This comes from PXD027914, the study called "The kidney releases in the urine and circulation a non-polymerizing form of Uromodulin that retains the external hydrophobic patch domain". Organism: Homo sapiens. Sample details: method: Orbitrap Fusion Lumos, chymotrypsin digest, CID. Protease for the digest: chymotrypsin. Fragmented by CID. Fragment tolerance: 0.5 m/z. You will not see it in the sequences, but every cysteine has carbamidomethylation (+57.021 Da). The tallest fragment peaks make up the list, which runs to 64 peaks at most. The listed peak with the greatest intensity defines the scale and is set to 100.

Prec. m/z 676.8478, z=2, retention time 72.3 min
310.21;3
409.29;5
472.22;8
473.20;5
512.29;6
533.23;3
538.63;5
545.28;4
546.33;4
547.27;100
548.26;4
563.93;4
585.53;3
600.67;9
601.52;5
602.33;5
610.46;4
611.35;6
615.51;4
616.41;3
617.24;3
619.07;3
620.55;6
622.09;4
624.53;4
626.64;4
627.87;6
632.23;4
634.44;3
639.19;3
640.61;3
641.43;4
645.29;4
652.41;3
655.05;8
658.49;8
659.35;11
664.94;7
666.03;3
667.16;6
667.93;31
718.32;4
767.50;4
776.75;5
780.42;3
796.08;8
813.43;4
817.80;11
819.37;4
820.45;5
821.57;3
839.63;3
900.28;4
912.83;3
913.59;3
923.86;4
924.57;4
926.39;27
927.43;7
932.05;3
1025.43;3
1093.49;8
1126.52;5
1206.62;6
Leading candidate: ILTVPGHLDEMQ, probability 99%
Modified residues: none
Precursor error: +0.3 ppm
Explained intensity: 21%
Neutral mass: 1351.681 Da
Order not fixed by the main ion series: P5-H7, L8-M11
Identified fragments:
310.21;3 b3-H2O
409.29;5 b4-H2O
472.22;8 ?
473.20;5 ?
512.29;6 ?
533.23;3 ?
538.63;5 ?
545.28;4 ?
546.33;4 ?
547.27;100 ?
548.26;4 ?
563.93;4 ?
585.53;3 ?
600.67;9 ?
601.52;5 ?
602.33;5 ?
610.46;4 ?
611.35;6 ?
615.51;4 ?
616.41;3 ?
617.24;3 ?
619.07;3 ?
620.55;6 ?
622.09;4 ?
624.53;4 ?
626.64;4 ?
627.87;6 ?
632.23;4 ?
634.44;3 ?
639.19;3 ?
640.61;3 ?
641.43;4 ?
645.29;4 ?
652.41;3 ?
655.05;8 ?
658.49;8 ?
659.35;11 ?
664.94;7 ?
666.03;3 ?
667.16;6 ?
667.93;31 parent-H2O^2
718.32;4 b7
767.50;4 ?
776.75;5 ?
780.42;3 ?
796.08;8 ?
813.43;4 b8-H2O
817.80;11 ?
819.37;4 ?
820.45;5 ?
821.57;3 ?
839.63;3 ?
900.28;4 ?
912.83;3 ?
913.59;3 ?
923.86;4 ?
924.57;4 ?
926.39;27 y8
927.43;7 y8 M+1
932.05;3 ?
1025.43;3 y9
1093.49;8 ?
1126.52;5 y10
1206.62;6 b11